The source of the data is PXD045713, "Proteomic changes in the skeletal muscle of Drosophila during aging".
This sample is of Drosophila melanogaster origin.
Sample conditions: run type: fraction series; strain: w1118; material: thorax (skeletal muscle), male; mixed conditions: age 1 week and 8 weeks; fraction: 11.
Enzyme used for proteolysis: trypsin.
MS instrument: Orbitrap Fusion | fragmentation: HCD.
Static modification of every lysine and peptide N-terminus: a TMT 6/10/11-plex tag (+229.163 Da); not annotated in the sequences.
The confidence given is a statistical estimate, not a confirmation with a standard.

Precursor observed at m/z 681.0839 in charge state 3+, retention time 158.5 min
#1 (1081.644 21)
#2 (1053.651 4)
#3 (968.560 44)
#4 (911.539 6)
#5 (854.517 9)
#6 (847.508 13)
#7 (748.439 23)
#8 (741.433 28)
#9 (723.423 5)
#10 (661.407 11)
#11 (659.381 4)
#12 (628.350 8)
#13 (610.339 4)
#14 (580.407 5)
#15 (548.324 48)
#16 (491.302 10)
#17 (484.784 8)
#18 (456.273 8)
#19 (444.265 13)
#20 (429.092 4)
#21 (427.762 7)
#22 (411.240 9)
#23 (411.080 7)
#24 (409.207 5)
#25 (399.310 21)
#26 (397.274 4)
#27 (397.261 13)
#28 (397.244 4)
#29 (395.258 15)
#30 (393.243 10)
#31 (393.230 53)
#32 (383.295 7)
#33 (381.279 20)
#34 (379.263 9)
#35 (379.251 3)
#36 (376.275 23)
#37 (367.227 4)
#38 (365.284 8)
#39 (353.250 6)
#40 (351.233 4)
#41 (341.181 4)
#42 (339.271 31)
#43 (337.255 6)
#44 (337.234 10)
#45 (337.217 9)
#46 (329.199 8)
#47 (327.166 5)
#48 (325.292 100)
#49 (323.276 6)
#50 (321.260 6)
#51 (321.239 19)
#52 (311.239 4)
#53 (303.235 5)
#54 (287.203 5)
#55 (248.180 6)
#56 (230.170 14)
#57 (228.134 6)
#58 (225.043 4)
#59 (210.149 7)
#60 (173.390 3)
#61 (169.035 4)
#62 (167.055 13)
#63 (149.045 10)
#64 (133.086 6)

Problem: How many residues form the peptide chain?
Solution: Peptide length = 16 residues.

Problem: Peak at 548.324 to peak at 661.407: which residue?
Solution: The step is 113.083; leucine or isoleucine (L/I) has residue mass 113.084 and matches it.

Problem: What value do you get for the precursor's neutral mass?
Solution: Neutral mass: 2040.230 Da; formula: (m/z − 1.00728) × 3.

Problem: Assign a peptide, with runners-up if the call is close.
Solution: VDPSIIGGLIVSIGDK
Confidence: very high, 99%

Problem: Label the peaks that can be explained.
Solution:
y(3)	548.324
b(8)	968.560
b(5)	741.433
y(5)	748.439
y(1)	376.275
b(9)	1081.644
tag ion	230.170
y(6)	847.508
b(2)	444.265
y(4)	661.407
y(2)	491.302
b(6)	854.517
b(4)	628.350
internal IGG	228.134
b(7)	911.539
b(5)-H2O	723.423
b(4)-H2O	610.339
a(9)	1053.651

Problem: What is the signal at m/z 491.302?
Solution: Ion: y(2). m/z: 491.302. Corresponds to the last 2 residues (DK), charge 1+.

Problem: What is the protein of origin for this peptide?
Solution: ATP synthase subunit O, mitochondrial (ATPsynO, Q24439), residues 173 to 188; the same sequence is also encoded elsewhere (other genes: 1).

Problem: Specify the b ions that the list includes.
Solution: b2, b4, b5, b6, b7, b8 and b9.